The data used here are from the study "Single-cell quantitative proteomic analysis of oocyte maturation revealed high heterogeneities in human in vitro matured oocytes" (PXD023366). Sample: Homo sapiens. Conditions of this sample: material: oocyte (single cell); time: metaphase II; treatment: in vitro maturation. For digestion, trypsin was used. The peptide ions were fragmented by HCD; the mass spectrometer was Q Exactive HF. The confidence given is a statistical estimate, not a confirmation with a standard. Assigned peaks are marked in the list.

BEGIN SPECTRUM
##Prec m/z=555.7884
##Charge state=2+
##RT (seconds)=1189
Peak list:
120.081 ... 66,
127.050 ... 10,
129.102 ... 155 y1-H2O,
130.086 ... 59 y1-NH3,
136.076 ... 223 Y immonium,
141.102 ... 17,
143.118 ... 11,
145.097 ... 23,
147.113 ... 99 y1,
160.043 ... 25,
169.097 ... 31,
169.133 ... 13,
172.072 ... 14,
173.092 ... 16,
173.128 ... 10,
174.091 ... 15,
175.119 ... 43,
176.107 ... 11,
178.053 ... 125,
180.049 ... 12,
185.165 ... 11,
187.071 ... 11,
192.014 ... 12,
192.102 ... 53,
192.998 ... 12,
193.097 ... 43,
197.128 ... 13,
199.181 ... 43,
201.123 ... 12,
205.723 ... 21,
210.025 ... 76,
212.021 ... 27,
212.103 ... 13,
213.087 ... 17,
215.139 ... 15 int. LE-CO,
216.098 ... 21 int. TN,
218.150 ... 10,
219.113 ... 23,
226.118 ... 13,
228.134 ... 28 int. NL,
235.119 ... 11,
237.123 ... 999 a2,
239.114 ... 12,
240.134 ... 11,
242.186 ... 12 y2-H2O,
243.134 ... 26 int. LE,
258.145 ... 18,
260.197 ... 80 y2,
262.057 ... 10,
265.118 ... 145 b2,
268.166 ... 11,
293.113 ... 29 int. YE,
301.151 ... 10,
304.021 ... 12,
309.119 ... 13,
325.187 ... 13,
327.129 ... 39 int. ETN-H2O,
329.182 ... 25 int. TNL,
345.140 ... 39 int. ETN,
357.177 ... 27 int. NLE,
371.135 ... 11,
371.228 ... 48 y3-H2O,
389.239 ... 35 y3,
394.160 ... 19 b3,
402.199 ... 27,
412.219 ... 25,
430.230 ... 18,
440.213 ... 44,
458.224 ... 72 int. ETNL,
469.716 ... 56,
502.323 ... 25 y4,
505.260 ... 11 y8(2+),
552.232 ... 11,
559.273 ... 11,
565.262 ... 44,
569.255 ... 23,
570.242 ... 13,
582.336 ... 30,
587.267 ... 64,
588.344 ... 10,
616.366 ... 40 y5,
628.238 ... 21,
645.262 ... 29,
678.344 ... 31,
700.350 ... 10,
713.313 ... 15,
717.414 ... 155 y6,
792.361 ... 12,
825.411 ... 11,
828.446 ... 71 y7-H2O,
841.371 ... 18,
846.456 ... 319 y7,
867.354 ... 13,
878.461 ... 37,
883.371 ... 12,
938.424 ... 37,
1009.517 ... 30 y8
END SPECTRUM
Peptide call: TYETNLEIK [99%]
Chemical formula: C49H79N11O18; Precursor mass error: +1.6 ppm; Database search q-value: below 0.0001; Protein: NACHT, LRR and PYD domains-containing protein 7 (NLRP7, Q8WX94); Observed mass: 1109.562 Da